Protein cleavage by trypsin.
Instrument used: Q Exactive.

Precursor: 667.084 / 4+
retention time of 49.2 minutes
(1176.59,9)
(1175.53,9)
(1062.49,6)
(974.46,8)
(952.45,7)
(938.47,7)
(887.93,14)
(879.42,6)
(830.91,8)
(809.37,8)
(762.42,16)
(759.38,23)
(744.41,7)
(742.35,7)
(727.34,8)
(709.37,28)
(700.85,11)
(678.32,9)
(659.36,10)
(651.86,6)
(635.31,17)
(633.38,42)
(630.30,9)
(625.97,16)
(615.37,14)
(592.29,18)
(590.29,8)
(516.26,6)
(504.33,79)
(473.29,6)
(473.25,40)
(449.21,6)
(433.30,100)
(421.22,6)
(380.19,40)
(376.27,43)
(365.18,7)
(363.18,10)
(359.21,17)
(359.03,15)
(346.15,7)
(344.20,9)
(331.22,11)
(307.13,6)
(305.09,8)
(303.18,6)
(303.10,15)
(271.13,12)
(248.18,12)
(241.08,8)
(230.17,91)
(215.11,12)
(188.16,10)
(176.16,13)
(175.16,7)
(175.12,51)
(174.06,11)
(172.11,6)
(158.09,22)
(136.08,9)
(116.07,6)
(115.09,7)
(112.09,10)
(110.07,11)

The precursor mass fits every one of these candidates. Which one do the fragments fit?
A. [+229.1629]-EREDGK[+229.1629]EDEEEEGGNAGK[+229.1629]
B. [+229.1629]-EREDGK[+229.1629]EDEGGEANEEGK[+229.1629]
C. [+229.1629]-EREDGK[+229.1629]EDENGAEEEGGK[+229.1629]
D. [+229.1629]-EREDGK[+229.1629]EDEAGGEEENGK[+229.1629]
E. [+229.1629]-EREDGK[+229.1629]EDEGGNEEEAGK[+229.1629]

E, namely [+229.1629]-EREDGK[+229.1629]EDEGGNEEEAGK[+229.1629]. Matches (b and y ions) = 10 for A, 10 for B, 10 for C, 9 for D and 18 for E.

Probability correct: 99%
Matched peaks: 376.27 y1, 433.30 y2, 504.33 y3, 633.38 y4, 762.42 y5, 359.21 b1, 759.38 b4, 380.19 b4 2+, 651.86 b7 2+, 709.37 b8 2+, 473.25 b8 3+, 516.26 b9 3+, 830.91 b11 2+, 887.93 b12 2+, 592.29 b12 3+, 952.45 b13 2+, 635.31 b13 3+, 678.32 b14 3+, 615.37 y4-H2O, 744.41 y5-H2O, 742.35 b4-NH3, 700.85 b8-NH3 2+, 879.42 b12-NH3 2+, 331.22 a1, 659.36 internal EDGK[+229.1629], 112.09 imm(R-NH3), 230.17 tag ion